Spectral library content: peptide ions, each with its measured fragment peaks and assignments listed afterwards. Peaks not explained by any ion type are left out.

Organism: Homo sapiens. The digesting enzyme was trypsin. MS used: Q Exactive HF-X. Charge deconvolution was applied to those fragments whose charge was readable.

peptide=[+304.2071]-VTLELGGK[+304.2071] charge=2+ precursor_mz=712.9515
215.139 -- 0.08 "int TL", 305.214 -- 0.48 "intact tag"
344.182 -- 0.07 "int TLE", 376.288 -- 0.59 "a1"
404.283 -- 1.00 "b1", 451.320 -- 0.20 "y1"
487.320 -- 0.09 "b2-H2O", 505.331 -- 0.56 "b2"
508.342 -- 0.25 "y2", 565.364 -- 0.76 "y3"
590.421 -- 0.09 "a3", 600.406 -- 0.09 "b3-H2O"
618.415 -- 0.40 "b3", 678.448 -- 0.47 "y4"
719.463 -- 0.14 "a4", 747.458 -- 0.95 "b4"
789.484 -- 0.08 "y5-H2O", 807.491 -- 0.28 "y5"
832.547 -- 0.06 "a5", 860.542 -- 0.31 "b5"
917.563 -- 0.19 "b6", 920.575 -- 0.20 "y6"
974.586 -- 0.07 "b7", 1021.623 -- 0.41 "y7"
1424.899 -- 0.62 "precursor"
Reliability: 99%